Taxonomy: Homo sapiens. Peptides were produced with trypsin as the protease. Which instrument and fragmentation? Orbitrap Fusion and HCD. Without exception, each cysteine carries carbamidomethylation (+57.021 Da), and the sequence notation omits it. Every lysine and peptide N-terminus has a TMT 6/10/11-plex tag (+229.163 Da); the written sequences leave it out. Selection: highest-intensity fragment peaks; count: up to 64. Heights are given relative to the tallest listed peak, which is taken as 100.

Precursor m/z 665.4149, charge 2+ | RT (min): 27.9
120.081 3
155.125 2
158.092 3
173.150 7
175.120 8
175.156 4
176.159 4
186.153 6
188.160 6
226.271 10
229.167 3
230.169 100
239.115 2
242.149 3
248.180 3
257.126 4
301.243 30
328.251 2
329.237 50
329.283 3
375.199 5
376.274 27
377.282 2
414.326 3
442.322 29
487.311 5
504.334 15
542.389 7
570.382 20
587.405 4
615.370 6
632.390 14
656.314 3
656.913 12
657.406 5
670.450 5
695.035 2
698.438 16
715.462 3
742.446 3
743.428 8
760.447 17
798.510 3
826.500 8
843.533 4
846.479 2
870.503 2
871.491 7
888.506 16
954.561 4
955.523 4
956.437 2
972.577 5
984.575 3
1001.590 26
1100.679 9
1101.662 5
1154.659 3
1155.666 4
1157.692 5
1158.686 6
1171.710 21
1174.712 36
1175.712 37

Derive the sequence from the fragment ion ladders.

The neutral mass of the precursor (m/z 665.4149, 2+) is 1328.815 Da.

y-ion series, C-terminus onward, starting at 19.018 (water plus a proton):
y1 376.274: +357.256 = K(+229.16)
y2 504.334: +128.060 = Q
y3 632.390: +128.056 = Q
y4 760.447: +128.057 = Q
y5 888.506: +128.059 = Q
y6 1001.590: +113.084 = L/I
Remaining mass between the last y ion and MH+: 328.23 = V with the terminal +229.16

With a proton (1.007) as the starting point, the b ladder from the N-terminus reads:
b1 329.237: +328.230 = V with the terminal +229.16
b2 442.322: +113.085 = L/I
b3 570.382: +128.060 = Q
b4 698.438: +128.056 = Q
b5 826.500: +128.062 = Q
b6 954.561: +128.061 = Q
Interval from the last b ion to the full peptide (MH+ less H2O): 357.25 = K(+229.16)

Sequence matched: VLQQQQK (theoretical mass 1328.818 Da). The ladders do not distinguish L from I.

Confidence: very high
Fragment annotation: 230.169 (intact tag), 329.237 (b1), 301.243 (a1), 442.322 (b2), 376.274 (y1), 1001.590 (y6), 570.382 (b3), 760.447 (y4), 698.438 (b4), 888.506 (y5), 504.334 (y2), 632.390 (y3), 826.500 (b5), 743.428 (y4-NH3), 542.389 (a3), 615.370 (y3-NH3), 487.311 (y2-NH3), 954.561 (b6), 257.126 (int(QQ)), 414.326 (a2), 242.149 (int(LQ))